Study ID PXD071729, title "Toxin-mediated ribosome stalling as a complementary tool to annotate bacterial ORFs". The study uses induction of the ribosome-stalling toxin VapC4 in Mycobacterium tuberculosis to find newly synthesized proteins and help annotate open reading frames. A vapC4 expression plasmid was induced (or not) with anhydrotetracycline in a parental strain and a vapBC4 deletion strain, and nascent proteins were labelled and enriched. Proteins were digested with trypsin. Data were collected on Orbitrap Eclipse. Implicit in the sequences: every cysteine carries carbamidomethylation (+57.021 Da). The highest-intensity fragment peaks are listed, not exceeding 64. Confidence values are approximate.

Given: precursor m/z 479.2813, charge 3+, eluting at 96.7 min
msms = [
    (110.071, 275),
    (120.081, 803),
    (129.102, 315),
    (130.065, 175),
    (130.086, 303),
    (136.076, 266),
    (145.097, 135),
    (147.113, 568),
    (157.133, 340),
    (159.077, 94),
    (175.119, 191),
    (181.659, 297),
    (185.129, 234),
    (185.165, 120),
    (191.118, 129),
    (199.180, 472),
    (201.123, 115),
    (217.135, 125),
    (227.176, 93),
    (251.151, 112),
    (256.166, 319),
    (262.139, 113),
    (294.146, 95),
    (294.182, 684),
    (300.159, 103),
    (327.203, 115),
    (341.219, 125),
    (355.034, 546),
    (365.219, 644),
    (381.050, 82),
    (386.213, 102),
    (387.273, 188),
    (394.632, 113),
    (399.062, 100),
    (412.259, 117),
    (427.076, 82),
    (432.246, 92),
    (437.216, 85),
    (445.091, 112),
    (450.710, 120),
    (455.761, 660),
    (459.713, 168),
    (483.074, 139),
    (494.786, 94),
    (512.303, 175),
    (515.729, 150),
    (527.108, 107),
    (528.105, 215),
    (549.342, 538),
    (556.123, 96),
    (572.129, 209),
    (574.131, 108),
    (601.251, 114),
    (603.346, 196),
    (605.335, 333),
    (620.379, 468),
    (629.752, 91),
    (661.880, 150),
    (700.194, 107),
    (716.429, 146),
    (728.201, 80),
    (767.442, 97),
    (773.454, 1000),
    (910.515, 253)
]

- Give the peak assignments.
  y1 at 175.12 | y3 at 387.27 | y5 at 603.35 | y6 at 716.43 | y7 at 773.45 | y8 at 910.52 | y8 2+ at 455.76 | y9 2+ at 512.30 | y11 2+ at 605.34 | y12 2+ at 661.88 | b2 at 227.18 | a2 at 199.18 | int LAD at 300.16 | int ADLH at 437.22 | imm H at 110.07

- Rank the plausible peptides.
  LLADLHGITDLVR [99%]

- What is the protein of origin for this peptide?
  Deacetylase (Rv0784, P71837), residues 130 to 142.

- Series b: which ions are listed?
  b2.

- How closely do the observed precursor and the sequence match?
  Compared with the calculated m/z (479.2804), the error amounts to +1.8 ppm.

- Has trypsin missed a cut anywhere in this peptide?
  There are none.